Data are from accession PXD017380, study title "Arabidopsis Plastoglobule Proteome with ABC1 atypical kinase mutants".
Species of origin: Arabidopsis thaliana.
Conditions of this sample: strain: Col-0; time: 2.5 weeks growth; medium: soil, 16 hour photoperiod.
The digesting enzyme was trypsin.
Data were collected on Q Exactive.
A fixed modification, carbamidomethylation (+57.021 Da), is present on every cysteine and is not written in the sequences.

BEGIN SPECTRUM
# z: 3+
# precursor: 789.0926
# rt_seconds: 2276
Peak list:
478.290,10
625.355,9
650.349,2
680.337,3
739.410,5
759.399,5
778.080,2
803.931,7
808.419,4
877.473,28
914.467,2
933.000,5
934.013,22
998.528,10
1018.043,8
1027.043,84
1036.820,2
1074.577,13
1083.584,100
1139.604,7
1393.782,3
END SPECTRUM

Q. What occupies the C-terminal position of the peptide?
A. R, that is, arginine.

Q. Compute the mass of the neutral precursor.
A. Taking the proton mass 1.00728 off the m/z and then multiplying by 3 gives 2364.256 Da.

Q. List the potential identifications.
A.
  AQLGEIFELDRATLKSDGVFR - very high, 99%

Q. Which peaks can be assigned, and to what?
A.
mz,ion
625.36,y11 2+
680.34,y6
739.41,y13 2+
759.40,b7
803.93,y14 2+
877.47,y15 2+
934.01,y16 2+
998.53,y17 2+
1018.04,y18-H2O 2+
1027.04,y18 2+
1074.58,y19-H2O 2+
1083.58,y19 2+

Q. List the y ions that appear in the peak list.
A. y6, y11, y13, y14, y15, y16, y17, y18 and y19.

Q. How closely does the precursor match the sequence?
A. We calculate m/z 789.0885, so the error is +5.2 ppm.

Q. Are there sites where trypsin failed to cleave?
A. 2 found, after R11 and K15.

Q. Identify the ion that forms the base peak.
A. The peak at m/z 1083.584 belongs to y19 2+, i.e. the last 19 residues (LGEIFELDRATLKSDGVFR), charge 2+.